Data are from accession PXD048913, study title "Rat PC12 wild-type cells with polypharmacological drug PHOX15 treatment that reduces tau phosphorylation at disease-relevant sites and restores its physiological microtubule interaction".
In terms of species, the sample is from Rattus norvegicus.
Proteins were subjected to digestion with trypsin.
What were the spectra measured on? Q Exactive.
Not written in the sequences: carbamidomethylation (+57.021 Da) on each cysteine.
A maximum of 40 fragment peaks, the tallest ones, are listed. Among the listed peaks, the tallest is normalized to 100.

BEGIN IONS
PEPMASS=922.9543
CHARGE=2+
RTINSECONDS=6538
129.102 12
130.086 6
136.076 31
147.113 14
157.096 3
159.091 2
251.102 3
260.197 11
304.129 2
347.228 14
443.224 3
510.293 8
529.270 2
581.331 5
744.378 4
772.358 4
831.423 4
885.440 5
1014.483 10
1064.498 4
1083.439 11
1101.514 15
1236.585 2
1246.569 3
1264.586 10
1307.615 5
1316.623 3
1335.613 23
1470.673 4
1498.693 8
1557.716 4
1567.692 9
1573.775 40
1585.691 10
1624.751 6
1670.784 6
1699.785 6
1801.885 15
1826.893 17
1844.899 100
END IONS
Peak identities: 1844.90 = parent, 1573.78 = y13, 136.08 = immonium Y, 1335.61 = b11, 1101.51 = b9, 347.23 = y3, 147.11 = y1, 129.10 = a1, 260.20 = y2, 1585.69 = b13, 1014.48 = b8, 1264.59 = b10, 1567.69 = b13-H2O, 510.29 = y4, 1498.69 = b12, 130.09 = y1-NH3, 1670.78 = y14-H2O, 1307.62 = a11, 885.44 = b7, 581.33 = y5, 772.36 = b6, 831.42 = y7, 1470.67 = a12, 1557.72 = a13, 744.38 = y6, 251.10 = internal SY, 1246.57 = b10-H2O, 1316.62 = y11, 157.10 = b1, 443.22 = b7++, 1236.59 = a10, 529.27 = b4
First choice: [Carbamyl]-IDTRNELESYAYSLK
Conf.: 0.80
Other candidates: none
Precursor neutral mass: 1843.894 Da